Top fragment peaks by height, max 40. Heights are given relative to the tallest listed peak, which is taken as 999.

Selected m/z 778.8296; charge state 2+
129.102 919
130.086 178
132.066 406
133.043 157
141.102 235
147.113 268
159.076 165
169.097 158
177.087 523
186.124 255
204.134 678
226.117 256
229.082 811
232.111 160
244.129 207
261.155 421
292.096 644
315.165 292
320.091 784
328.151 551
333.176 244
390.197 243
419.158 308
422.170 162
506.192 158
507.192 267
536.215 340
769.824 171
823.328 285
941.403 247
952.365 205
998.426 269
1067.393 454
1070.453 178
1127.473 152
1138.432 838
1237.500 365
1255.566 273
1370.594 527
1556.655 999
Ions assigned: 129.102 [y1-18], 130.086 [y1-17], 133.043 [imm. C(cam)], 147.113 [y1], 159.076 [a2], 186.124 [y2-18], 204.134 [y2], 315.165 [y3-18], 333.176 [y3], 769.824 [precursor-18(2+)], 823.328 [y7-17], 941.403 [y8], 1070.453 [y9], 1255.566 [y10], 1370.594 [y11], 1556.655 [precursor]
Interpretation: ADDK[Carbamidomethyl]ETC[Carbamidomethyl]FAEEGK
Estimated probability: 30%
Competing matches: ADDKE[Carbamidomethyl]TC[Carbamidomethyl]FAEEGK - 20%; ADDKETC[Carbamidomethyl]FAE[Carbamidomethyl]EGK - 15%; something unlisted - 35%
The peaks do not settle the modification site.
Measured neutral mass: 1555.645 Da

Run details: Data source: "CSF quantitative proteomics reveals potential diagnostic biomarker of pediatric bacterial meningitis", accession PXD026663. Sampled organism(s): Homo sapiens. CSF 50 ul, RapigestSF denaturation, DTT reduction, IAM alkylation, overnight trypsin digestion, desalting; nanoLC (EASY-nLC 1000) Q Exactive Plus, 120 min gradient, DDA HCD. Sample conditions: material: cerebrospinal fluid. The sample was digested using trypsin. The peak lists were processed by MaxQuant, which moves fragments of known charge to their 1+ m/z.